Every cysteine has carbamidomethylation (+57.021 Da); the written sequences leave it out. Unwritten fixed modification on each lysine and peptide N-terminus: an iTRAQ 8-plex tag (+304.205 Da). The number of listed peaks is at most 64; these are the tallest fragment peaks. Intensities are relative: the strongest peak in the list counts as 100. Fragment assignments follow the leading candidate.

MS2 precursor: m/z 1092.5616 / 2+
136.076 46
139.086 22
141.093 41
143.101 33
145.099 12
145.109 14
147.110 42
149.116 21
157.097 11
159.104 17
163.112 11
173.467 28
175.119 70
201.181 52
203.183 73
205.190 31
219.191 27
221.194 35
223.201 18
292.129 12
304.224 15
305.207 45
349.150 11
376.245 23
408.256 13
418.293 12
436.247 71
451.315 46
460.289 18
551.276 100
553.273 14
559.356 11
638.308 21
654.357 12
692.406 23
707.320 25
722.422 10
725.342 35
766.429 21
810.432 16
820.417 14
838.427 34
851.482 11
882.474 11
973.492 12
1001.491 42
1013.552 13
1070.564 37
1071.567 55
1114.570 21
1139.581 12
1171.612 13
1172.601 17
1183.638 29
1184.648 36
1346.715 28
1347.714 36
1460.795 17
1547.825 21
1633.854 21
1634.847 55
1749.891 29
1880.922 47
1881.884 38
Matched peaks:
136.08  Imm-Y
175.12  y1
349.15  internal-GYQ
408.26  a1
436.25  b1
460.29  y4
551.28  b2
559.36  y5
638.31  b3
707.32  b4-H2O
722.42  y6
725.34  b4
810.43  a5
820.42  b5-H2O
838.43  b5
973.49  a6
1001.49  b6
1013.55  y8
1070.56  y9
1114.57  b7
1171.61  b8
1183.64  y10
1184.65  y10 13C
1346.72  y11
1347.71  y11 13C
1633.85  y14
Sequence: MDSSLYLGYQYVTALR
Match confidence: 0.99
Monoisotopic mass: 2183.1239 Da
Precursor error: -7.0 ppm
Matched intensity: 43%
Bonds covered: 12 of 15
Observed mass: 2183.109 Da
Order not fixed by the main ion series: Y9-Q10, T13-L15

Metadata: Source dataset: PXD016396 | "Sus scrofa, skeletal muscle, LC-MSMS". Biological source: Sus scrofa domesticus. Conditions of this sample: run type: fraction series; strain: Duroc x Landrace x Large White crossbred; material: longissimus dorsi skeletal muscle; multiplexed diets: control (1.31% lysine), lysine deficiency (0.83% lysine), lysine rescue, pooled reference; fraction: 12. Enzyme: trypsin. Note that the data were acquired on Orbitrap Fusion with HCD fragmentation.